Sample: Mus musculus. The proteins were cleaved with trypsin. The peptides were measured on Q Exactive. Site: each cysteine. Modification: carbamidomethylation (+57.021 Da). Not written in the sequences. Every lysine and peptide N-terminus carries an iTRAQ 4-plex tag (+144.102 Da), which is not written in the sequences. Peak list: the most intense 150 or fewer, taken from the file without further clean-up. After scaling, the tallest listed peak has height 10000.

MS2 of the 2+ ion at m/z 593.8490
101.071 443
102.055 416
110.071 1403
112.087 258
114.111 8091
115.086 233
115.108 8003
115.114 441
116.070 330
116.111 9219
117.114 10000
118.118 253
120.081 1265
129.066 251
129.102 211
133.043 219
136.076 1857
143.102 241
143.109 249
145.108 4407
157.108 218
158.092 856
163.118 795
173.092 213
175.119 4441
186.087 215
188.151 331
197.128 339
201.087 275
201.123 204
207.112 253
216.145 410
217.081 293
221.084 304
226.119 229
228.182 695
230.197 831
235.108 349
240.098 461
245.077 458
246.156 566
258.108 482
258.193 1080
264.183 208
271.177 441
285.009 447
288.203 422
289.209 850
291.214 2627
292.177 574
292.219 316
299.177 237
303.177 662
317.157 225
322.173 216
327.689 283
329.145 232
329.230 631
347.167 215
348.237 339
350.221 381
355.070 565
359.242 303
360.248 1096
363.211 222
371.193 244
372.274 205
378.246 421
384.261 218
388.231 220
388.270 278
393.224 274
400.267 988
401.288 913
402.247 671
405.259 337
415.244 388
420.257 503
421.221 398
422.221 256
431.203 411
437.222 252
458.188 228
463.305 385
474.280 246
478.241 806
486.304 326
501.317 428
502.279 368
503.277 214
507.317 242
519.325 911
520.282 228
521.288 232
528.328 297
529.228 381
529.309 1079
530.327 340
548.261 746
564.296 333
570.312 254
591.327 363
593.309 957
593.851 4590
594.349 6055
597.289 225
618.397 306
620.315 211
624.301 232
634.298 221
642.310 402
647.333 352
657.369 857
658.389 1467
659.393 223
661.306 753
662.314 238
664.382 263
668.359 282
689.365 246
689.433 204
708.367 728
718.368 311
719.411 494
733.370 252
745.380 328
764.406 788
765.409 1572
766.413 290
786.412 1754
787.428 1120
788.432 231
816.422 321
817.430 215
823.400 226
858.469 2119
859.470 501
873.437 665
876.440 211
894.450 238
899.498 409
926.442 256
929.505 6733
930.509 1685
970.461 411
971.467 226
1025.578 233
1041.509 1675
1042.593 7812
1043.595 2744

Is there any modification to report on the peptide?
None.

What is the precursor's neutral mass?
Neutral mass = 2 × (m/z − 1.00728) = 1185.683 Da.

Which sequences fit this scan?
LAAEQELIR, confident

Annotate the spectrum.
m/z 101.071: imm Q
m/z 102.055: imm E
m/z 112.087: imm R-NH3
m/z 114.111: reporter
m/z 115.108: reporter
m/z 115.114: reporter
m/z 116.111: reporter
m/z 117.114: reporter
m/z 118.118: reporter 13C
m/z 145.108: cleaved tag
m/z 157.108: y1-H2O
m/z 158.092: y1-NH3
m/z 175.119: y1
m/z 230.197: a1
m/z 258.193: b1
m/z 271.177: y2-NH3
m/z 288.203: y2
m/z 329.145: AEQ internal
m/z 329.230: b2
m/z 371.193: QEL internal
m/z 372.274: a3
m/z 384.261: y3-NH3
m/z 400.267: b3
m/z 401.288: y3
m/z 421.221: y7-NH3^2
m/z 458.188: AEQE internal
m/z 501.317: a4
m/z 529.309: b4
m/z 530.327: y4
m/z 593.851: prec^2
m/z 594.349: prec^2 13C
m/z 657.369: b5
m/z 658.389: y5
m/z 659.393: y5 13C
m/z 786.412: b6
m/z 787.428: y6
m/z 788.432: y6 13C
m/z 858.469: y7
m/z 859.470: y7 13C
m/z 899.498: b7
m/z 929.505: y8
m/z 930.509: y8 13C

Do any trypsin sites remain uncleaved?
None present.

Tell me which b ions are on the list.
b1, b2, b3, b4, b5, b6 and b7.

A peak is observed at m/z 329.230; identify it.
The peak at m/z 329.230 comes from b2, that is, the first 2 residues (LA), charge 1+.